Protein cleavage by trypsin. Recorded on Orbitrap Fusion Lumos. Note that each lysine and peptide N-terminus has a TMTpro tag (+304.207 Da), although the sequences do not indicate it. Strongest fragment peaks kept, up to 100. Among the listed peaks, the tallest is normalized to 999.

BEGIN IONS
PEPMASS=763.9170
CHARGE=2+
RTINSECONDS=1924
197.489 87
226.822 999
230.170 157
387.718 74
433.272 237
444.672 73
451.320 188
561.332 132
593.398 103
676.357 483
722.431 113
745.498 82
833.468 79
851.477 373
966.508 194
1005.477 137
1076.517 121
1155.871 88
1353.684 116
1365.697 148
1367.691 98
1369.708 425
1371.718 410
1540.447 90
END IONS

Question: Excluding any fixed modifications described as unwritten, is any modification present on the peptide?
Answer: Yes. Modification list: deamidation on N3.

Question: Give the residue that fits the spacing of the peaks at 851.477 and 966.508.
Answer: That is a gap of 115.031, so it matches asparagine (N) with deamidation (residue mass 115.027).

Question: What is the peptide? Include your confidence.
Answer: QQN[+0.9840]EEAAK, confident, 99%

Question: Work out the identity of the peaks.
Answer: 676.357: b3, 851.477: y5, 433.272: b1, 966.508: y6, 451.320: y1, 1005.477: b6, 561.332: b2, 1076.517: b7, 722.431: y4, 593.398: y3, 833.468: y5-18

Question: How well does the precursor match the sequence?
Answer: Since the calculated m/z is 763.9189, the error works out to -2.5 ppm.

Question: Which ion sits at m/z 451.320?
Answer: At m/z 451.320 the ion is y1, which denotes the last residue (K), charge 1+.

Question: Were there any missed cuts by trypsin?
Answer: Count: 0.